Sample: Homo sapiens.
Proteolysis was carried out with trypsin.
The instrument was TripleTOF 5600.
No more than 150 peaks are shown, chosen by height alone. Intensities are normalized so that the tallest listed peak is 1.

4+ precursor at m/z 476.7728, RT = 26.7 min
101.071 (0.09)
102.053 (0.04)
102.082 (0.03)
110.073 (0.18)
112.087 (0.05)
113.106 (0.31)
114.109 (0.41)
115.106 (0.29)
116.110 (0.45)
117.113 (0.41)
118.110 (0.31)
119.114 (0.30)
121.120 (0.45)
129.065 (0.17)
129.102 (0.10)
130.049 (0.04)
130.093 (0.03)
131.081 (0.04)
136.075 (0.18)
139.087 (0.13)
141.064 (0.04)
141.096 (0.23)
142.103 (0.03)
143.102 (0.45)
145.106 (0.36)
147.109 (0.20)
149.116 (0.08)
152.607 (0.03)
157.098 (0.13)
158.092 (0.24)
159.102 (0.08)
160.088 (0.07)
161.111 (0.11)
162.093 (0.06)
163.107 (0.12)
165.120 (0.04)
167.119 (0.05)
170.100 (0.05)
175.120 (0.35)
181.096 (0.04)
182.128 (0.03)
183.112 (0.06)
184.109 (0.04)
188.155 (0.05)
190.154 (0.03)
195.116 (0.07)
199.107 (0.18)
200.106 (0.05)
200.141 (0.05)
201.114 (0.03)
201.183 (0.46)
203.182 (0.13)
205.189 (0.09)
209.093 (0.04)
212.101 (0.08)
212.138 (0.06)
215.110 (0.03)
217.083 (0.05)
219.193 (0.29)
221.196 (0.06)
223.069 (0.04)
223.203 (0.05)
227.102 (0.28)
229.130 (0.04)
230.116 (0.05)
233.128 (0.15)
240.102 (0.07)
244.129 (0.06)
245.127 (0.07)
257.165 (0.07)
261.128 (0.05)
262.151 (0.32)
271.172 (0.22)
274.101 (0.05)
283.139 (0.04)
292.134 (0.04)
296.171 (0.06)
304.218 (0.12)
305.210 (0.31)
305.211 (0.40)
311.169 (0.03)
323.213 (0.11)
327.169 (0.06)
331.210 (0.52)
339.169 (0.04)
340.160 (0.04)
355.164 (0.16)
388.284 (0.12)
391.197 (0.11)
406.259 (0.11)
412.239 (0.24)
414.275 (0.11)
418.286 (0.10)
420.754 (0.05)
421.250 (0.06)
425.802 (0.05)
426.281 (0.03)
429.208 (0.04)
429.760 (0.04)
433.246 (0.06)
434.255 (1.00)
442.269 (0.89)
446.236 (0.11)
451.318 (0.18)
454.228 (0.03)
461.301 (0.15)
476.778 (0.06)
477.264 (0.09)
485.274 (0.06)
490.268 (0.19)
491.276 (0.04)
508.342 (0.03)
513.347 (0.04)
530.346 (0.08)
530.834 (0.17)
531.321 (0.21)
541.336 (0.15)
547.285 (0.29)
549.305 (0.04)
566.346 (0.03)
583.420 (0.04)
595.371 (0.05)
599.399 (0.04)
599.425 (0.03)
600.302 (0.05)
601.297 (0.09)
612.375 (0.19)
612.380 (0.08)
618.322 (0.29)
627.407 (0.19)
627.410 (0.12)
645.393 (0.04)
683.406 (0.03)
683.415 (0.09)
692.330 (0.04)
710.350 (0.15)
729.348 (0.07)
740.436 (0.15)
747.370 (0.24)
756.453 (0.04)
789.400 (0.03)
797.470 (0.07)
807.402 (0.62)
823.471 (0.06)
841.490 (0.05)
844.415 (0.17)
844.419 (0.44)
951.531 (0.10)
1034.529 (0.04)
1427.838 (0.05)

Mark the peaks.
  175.12 y1
  262.15 y2
  391.20 y3
  490.27 y4
  618.32 y5
  747.37 y6
  844.42 y7
  434.26 b1
  530.83 b4++
  158.09 y1-NH3
  245.13 y2-NH3
  600.30 y5-H2O
  601.30 y5-NH3
  729.35 y6-H2O
  406.26 a1
  355.16 internal PEQ
  454.23 internal PEQV
  627.41 internal PPK[+304.2054]
  756.45 internal PK[+304.2054]PE
  101.07 imm(Q)
  112.09 imm(R-NH3)
  305.21 cleaved tag
  113.11 reporter ion
  114.11 reporter ion
  115.11 reporter ion
  116.11 reporter ion
  117.11 reporter ion
  118.11 reporter ion
  119.11 reporter ion
  121.12 reporter ion

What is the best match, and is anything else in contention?
- [+304.2054]-EPPK[+304.2054]PEQVESR	99%